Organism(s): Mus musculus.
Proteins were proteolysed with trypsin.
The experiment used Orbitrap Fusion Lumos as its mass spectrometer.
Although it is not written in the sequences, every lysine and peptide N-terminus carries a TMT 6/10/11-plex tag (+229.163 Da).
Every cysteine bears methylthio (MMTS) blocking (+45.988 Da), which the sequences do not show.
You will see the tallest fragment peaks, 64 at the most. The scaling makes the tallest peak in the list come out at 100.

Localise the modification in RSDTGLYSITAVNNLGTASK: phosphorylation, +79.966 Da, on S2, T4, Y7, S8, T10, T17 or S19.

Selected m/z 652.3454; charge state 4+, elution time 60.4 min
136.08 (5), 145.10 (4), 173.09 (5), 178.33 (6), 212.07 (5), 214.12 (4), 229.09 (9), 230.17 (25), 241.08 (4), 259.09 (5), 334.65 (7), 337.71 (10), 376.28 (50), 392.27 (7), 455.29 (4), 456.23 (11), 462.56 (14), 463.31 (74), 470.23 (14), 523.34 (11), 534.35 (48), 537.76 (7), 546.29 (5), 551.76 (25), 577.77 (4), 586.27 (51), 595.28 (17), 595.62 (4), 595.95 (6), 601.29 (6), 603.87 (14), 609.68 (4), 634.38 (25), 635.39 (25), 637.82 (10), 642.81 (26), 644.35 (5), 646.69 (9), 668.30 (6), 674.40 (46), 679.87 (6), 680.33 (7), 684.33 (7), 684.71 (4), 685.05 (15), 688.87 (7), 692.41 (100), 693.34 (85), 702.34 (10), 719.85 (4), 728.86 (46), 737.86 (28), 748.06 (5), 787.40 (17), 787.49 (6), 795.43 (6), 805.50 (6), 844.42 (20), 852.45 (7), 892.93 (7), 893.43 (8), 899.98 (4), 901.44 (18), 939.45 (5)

The ions b3++ at 334.65 and b3+ at 668.30 fit S2 and not T4. A fit to b3++ at 334.65, b6++ at 470.23 and b3+ at 668.30 is obtained with S2 and not with Y7. Placement on S2 fits b3++ at 334.65, b6++ at 470.23 and b7++ at 551.76; placement on S8 does not. S2 carries the modification: RS[+79.9663]DTGLYSITAVNNLGTASK.

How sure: strong, 85%
Close rivals: RSDT[+79.9663]GLYSITAVNNLGTASK, very weak, 15%
Interpreted peaks (best match): 376.28 -> y1+; 463.31 -> y2+; 534.35 -> y3+; 635.39 -> y4+; 692.41 -> y5+; 805.50 -> y6+; 668.30 -> b3+; 334.65 -> b3++; 939.45 -> b6+; 470.23 -> b6++; 551.76 -> b7++; 595.28 -> b8++; 702.34 -> b10++; 737.86 -> b11++; 787.40 -> b12++; 844.42 -> b13++; 901.44 -> b14++; 674.40 -> y5-H2O+; 337.71 -> y5-H2O++; 787.49 -> y6-H2O+; 455.29 -> b2-H3PO4+; 546.29 -> b8-H3PO4++; 586.27 -> b8-H2O++; 642.81 -> b9-H2O++; 693.34 -> b10-H2O++; 688.87 -> b11-H3PO4++; 728.86 -> b11-H2O++; 795.43 -> b13-H3PO4++; 852.45 -> b14-H3PO4++; 892.93 -> b14-NH3++; 145.10 -> internal TA-CO; 173.09 -> internal TA; 214.12 -> internal VN; 229.09 -> internal NN; 136.08 -> imm Y; 230.17 -> tag ion; 893.43 -> b14-NH3++ iso1